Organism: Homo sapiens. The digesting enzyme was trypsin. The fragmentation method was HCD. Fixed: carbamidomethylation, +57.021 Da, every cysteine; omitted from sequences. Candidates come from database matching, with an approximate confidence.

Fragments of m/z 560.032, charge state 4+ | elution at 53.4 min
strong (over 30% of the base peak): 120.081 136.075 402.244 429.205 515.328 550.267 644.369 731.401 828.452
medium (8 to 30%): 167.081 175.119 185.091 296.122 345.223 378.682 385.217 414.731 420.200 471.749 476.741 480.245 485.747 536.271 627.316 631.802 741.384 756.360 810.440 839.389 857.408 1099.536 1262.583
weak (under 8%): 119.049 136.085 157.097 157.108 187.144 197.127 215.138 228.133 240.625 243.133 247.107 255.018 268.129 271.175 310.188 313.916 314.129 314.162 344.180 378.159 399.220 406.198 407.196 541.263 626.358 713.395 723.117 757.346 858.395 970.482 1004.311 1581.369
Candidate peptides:
  RWHFETLEYFPSELGGLR | near certain, 99%
Formula: C105H149N27O28 | Calculated monoisotopic mass: 2236.1065 Da | Cleavages seen: 14 of 17 | Observed mass: 2236.099 Da | Order not fixed by the main ion series: R1-H3, G16-L17
Explained peaks: 175.12 -> y1 +R; 345.22 -> y3 +GL; 402.24 -> y4 +G; 515.33 -> y5 +L; 644.37 -> y6 +E; 731.40 -> y7 +S; 828.45 -> y8 +P; 414.73 -> y8++; 741.38 -> y13++; 480.25 -> b3 +RWH; 240.63 -> b3++; 627.32 -> b4 +F; 314.16 -> b4++; 756.36 -> b5 +E; 378.68 -> b5++; 857.41 -> b6 +T; 429.21 -> b6++; 970.48 -> b7 +L; 485.75 -> b7++; 1099.54 -> b8 +E; 550.27 -> b8++; 1262.58 -> b9 +Y; 631.80 -> b9++; 157.11 -> y1-H2O; 271.18 -> y2-NH3; 385.22 -> y4-NH3; 626.36 -> y6-H2O; 713.40 -> y7-H2O; 810.44 -> y8-H2O; 839.39 -> b6-H2O; 420.20 -> b6-H2O++; 476.74 -> b7-H2O++; 541.26 -> b8-H2O++; 157.10 -> internal PS-CO; 167.08 -> internal PS-H2O; 185.09 -> internal PS; 187.14 -> internal TL-CO; 197.13 -> internal TL-H2O; 215.14 -> internal TL; 228.13 -> internal LGG; 243.13 -> internal LE; 344.18 -> internal ETL; 406.20 -> internal LEY; 120.08 -> imm F; 136.08 -> imm Y